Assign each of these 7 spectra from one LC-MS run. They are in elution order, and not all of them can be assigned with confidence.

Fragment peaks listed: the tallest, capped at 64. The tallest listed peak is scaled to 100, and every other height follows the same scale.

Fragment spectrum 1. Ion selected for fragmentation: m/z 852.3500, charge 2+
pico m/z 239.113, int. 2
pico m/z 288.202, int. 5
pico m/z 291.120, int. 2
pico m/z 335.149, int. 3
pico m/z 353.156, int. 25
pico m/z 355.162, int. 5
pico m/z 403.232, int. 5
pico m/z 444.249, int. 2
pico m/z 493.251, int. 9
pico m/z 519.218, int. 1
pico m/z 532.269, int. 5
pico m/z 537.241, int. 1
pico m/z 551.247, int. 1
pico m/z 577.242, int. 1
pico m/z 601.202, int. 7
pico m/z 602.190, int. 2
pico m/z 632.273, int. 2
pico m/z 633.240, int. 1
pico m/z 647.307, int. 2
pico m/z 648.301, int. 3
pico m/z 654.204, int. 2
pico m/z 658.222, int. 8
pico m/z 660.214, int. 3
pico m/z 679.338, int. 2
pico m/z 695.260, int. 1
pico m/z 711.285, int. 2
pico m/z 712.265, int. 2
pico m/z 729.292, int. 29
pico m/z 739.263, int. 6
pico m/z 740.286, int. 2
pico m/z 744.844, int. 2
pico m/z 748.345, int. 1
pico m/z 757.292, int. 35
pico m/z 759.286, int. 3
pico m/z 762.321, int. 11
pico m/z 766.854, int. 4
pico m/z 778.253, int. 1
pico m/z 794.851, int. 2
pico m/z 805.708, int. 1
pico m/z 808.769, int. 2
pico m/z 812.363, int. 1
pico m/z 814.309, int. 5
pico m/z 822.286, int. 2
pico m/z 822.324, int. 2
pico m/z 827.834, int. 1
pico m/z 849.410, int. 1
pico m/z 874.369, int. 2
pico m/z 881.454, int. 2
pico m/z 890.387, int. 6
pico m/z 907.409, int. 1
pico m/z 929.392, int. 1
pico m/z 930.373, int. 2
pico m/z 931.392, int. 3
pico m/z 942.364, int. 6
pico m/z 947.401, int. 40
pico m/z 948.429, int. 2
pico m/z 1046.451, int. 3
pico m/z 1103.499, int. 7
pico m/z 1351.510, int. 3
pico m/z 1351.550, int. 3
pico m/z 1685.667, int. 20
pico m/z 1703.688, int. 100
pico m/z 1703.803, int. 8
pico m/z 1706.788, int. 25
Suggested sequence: HTNPC[Trioxidation]GVGQDDEDLR
Match confidence: fairly confident
Explained peaks: y2 (288.202), y3 (403.232), y4 (532.269), y5 (647.307), y6 (762.321), y7 (890.387), y8 (947.401), y10 (1103.499), y12 (1351.550), b2 (239.113), b3 (353.156), b5 (601.202), b6 (658.222), b7 (757.292), b8 (814.309), b9 (942.364), y8-H2O (929.392), y8-NH3 (930.373), b3-H2O (335.149), a7 (729.292), prec (1703.688)

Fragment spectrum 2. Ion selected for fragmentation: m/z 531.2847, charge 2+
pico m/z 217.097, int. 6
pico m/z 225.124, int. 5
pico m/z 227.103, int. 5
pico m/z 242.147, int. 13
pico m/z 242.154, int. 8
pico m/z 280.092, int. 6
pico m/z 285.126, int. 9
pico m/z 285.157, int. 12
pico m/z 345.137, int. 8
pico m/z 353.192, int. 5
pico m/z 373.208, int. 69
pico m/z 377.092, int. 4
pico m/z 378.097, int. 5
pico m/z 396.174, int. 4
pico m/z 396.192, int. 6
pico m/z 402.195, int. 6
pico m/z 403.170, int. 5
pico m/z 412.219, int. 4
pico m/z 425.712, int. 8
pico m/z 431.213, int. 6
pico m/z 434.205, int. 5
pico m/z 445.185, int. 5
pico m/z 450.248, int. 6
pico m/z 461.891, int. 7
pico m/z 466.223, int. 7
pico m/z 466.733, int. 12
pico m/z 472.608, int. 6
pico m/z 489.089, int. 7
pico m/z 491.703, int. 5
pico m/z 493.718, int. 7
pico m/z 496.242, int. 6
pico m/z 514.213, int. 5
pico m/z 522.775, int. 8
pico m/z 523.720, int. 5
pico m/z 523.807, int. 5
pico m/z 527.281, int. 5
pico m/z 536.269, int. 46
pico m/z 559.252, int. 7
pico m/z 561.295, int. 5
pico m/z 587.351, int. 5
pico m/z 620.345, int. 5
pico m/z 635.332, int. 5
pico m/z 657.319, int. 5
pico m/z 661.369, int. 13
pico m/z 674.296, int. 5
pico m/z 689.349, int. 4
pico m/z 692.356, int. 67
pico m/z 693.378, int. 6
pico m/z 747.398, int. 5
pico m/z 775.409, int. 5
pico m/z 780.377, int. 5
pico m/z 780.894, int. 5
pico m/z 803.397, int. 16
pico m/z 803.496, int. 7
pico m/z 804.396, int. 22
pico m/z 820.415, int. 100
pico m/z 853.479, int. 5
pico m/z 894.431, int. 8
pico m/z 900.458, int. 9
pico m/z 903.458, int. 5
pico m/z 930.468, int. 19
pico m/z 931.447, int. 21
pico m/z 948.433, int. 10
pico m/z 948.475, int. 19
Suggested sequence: IQQGVYPEK
Match confidence: confident
Explained peaks: y3 (373.208), y4 (536.269), y5 (635.332), y6 (692.356), y7 (820.415), y8 (948.475), b2 (242.147), b6 (689.349), y7-NH3 (803.397), y7-NH3++ (402.195), y8-H2O (930.468), y8-NH3 (931.447), y8-NH3++ (466.223), b2-NH3 (225.124), prec-NH3++ (522.775), internal-PE (227.103)

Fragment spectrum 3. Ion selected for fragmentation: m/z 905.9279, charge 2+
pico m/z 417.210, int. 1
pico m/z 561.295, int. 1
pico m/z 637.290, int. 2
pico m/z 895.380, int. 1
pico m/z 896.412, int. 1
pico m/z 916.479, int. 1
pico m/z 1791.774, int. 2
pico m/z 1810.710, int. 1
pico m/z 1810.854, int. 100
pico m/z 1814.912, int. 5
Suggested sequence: PGYVGYEEGGQLSEAVR
Match confidence: fairly confident
Explained peaks: y5 (561.295), y9 (916.479), b4 (417.210), b6 (637.290), b8 (895.380), prec (1810.854)

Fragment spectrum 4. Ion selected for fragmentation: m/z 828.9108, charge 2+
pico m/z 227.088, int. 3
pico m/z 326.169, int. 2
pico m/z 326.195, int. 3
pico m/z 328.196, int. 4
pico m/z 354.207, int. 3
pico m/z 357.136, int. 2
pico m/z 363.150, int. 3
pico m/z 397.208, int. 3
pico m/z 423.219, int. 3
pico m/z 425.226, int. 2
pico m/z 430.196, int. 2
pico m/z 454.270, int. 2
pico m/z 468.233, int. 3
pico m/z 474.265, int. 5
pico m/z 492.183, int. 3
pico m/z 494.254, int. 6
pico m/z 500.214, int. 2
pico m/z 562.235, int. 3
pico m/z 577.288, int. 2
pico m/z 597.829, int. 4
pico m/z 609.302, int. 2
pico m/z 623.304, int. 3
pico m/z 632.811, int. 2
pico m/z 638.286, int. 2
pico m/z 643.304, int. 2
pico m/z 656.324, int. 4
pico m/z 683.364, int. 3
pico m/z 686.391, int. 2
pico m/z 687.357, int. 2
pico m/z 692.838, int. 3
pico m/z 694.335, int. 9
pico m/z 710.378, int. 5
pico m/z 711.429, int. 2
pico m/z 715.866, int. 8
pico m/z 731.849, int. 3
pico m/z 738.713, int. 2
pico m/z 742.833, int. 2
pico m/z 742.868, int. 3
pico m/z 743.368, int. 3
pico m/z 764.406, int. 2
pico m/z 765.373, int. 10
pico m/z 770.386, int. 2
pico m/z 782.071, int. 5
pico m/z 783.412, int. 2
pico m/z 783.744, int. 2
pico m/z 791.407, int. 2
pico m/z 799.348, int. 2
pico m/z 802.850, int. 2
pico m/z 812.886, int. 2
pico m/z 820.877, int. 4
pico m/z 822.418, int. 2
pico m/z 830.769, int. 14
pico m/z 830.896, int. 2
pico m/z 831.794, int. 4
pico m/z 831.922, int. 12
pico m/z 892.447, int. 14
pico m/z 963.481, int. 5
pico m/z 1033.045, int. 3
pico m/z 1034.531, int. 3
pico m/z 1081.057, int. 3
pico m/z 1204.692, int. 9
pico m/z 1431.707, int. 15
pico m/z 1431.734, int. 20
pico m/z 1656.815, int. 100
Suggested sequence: PEPVAEAAPSYAPTTR
Match confidence: fairly confident
Explained peaks: y4 (474.265), y8 (892.447), y9 (963.481), y10 (1034.531), y14++ (715.866), b4 (423.219), b5 (494.254), b6 (623.304), b7 (694.335), b8 (765.373), y12-NH3++ (609.302), prec (1656.815)

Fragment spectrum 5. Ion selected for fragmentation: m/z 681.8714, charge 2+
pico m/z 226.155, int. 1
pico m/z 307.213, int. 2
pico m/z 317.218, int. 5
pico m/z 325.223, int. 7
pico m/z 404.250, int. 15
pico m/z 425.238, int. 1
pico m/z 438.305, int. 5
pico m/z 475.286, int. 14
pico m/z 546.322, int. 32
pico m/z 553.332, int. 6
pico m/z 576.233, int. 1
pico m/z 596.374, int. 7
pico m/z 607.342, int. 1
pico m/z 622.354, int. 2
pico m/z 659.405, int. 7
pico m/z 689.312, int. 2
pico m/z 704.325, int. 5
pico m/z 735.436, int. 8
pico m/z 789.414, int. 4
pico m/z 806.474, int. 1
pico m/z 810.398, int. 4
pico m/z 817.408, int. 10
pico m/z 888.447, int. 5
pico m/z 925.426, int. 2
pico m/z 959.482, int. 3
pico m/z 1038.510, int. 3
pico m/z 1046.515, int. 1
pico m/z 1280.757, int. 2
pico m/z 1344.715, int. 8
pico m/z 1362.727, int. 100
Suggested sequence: KPVLDC[Trioxidation]IAASGLK
Match confidence: fairly confident
Explained peaks: y3 (317.218), y4 (404.250), y5 (475.286), y6 (546.322), y7 (659.405), y8 (810.398), y9 (925.426), y10 (1038.510), b2 (226.155), b3 (325.223), b4 (438.305), b5 (553.332), b6 (704.325), b7 (817.408), b8 (888.447), b9 (959.482), b10 (1046.515), b3-H2O (307.213), a7 (789.414), prec (1362.727), internal-PVLD (425.238), internal-PVLDC[Trioxidation] (576.233), internal-PVLDC[Trioxidation]I (689.312)

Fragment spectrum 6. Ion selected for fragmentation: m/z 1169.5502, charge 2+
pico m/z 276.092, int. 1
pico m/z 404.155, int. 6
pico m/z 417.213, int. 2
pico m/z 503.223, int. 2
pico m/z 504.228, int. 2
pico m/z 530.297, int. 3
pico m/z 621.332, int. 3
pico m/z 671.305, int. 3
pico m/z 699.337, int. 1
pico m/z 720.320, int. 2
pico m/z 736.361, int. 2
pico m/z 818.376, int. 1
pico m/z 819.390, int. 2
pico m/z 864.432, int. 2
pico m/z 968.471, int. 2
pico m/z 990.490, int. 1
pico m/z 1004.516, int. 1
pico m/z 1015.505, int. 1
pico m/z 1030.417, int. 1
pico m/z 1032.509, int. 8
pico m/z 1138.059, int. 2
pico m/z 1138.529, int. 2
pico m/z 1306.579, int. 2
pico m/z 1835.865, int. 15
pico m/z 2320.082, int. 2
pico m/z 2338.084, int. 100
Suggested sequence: GW[Dioxidation]QVPAFTLPANC[Carbamidomethyl]QDTVVM[Oxidation]R
Match confidence: tentative
Explained peaks: y5 (621.332), y6 (736.361), y11 (1306.579), y16 (1835.865), b2 (276.092), b3 (404.155), b4 (503.223), b6 (671.305), b7 (818.376), b9 (1032.509), a9 (1004.516), prec (2338.084), internal-PAFT (417.213), internal-PAFTL (530.297)

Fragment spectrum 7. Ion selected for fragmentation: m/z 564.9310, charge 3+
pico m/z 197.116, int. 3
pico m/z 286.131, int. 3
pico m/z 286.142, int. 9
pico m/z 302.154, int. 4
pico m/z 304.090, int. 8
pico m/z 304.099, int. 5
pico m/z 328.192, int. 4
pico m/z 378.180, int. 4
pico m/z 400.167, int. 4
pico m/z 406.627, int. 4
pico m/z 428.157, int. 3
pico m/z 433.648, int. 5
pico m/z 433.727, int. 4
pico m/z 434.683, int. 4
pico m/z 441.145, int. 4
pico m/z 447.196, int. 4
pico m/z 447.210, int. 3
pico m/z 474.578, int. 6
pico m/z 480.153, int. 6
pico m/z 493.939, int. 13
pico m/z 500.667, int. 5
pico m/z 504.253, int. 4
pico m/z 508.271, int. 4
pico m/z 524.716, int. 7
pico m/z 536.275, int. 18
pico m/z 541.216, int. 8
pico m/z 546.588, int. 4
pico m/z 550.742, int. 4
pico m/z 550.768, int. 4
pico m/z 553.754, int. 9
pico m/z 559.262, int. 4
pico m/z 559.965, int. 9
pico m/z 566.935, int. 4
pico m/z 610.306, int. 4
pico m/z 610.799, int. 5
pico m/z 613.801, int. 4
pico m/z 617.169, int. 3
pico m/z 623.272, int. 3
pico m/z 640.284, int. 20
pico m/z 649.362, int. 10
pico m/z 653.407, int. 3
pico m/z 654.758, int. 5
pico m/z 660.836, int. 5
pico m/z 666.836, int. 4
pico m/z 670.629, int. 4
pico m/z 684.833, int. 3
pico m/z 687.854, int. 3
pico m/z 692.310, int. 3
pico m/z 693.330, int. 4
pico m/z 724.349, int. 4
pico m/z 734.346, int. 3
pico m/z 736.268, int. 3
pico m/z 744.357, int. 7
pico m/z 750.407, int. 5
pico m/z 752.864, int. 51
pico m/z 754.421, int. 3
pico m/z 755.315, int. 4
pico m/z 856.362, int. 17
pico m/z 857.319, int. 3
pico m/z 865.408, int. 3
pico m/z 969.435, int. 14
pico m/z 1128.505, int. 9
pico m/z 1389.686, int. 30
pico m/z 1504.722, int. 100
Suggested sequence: GMDGLLHITDMSW[Trp->Kynurenin]GR
Match confidence: leaning
Explained peaks: y5 (640.284), y6 (755.315), y7 (856.362), y8 (969.435), y9++ (553.754), y10++ (610.306), y11++ (666.836), y12 (1389.686), y13 (1504.722), y13++ (752.864), b3 (304.099), b7 (724.349), y5-NH3 (623.272), y13-NH3++ (744.357), prec-NH3+++ (559.262), internal-DGL (286.142)

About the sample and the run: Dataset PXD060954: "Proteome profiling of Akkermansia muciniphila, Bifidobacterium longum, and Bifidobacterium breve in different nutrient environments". The sample under study is from Akkermansia muciniphila ATCC BAA-835. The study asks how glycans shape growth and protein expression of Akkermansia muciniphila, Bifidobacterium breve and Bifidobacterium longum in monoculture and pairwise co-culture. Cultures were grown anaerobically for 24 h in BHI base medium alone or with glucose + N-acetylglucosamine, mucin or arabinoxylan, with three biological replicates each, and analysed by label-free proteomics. Conditions of this sample: strain: ATCC BAA-835; treatment: monoculture; medium: BHI base medium; material: cell pellet; time: 24 h. Peptides were generated by digestion with trypsin. Mass spectrometer used: timsTOF Pro.